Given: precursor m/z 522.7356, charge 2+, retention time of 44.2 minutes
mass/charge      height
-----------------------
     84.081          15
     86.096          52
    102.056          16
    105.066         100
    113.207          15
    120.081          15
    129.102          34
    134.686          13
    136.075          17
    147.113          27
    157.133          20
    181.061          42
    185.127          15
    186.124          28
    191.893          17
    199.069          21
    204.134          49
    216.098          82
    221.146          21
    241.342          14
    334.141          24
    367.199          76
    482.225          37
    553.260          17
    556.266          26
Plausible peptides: {"SQEFADYGK": 0.99}
Elemental formula: C46H65N11O17
Calculated mass: 1043.4560 Da
Cleavages seen: 6 of 8
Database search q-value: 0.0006
Source protein: Aspartate carbamoyltransferase catalytic subunit (pyrB, Q04K46)
Residues: 195-203
Precursor neutral mass: 1043.457 Da
Order not fixed by the main ion series: S1-Q2, E3-F4
Peak labels: 147.113 y(1), 204.134 y(2), 367.199 y(3), 482.225 y(4), 553.260 y(5), 216.098 b(2), 129.102 y(1)-H2O, 186.124 y(2)-H2O, 199.069 b(2)-NH3, 334.141 int. FAD, 84.081 K-NH3 immonium, 102.056 E immonium, 120.081 F immonium, 136.075 Y immonium

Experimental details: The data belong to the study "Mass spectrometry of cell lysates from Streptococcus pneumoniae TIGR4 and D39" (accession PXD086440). Species listed for the study: Streptococcus pneumoniae TIGR4 and Streptococcus pneumoniae D39. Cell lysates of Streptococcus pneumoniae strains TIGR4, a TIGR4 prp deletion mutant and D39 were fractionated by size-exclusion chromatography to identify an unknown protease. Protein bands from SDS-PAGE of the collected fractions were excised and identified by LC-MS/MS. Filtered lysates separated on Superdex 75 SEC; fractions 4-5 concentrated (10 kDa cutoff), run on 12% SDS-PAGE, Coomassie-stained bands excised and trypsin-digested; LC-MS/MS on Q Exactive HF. Digestion was done with trypsin. Tandem mass spectra were obtained on Q Exactive HF by means of HCD fragmentation.